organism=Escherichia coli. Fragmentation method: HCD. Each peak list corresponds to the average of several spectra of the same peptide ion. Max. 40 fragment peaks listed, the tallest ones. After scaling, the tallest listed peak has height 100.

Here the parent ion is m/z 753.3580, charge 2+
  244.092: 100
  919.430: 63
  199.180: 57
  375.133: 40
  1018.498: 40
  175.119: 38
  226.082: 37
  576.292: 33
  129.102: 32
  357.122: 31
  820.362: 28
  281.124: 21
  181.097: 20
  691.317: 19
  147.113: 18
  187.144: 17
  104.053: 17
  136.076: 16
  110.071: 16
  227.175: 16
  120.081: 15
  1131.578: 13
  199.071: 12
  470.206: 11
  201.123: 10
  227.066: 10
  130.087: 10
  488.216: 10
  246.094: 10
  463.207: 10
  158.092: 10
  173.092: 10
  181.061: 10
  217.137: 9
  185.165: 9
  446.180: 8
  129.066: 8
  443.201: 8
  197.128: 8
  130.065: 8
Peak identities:
y(1): 175.119
y(3): 463.207
y(4): 576.292
y(5): 691.317
y(6): 820.362
y(7): 919.430
y(8): 1018.498
y(9): 1131.578
b(2): 244.092
b(3): 375.133
b(4): 488.216
y(1)-17: 158.092
y(3)-17: 446.180
b(2)-18: 226.082
b(2)-17: 227.066
b(3)-18: 357.122
b(4)-18: 470.206
internal NM: 246.094
Imm-M: 104.053
Leading candidate: ENMLVVEDIC(cam)QR
Confidence in the match: 99%
Modifications: carbamidomethylation on C10
Molecular formula: C61H104N18O22S2
Calculated mass: 1504.7014 Da
Matched intensity: 62%
Cleavages seen: 9 of 11
Order not shown by the fragments: E1-N2, C10-Q11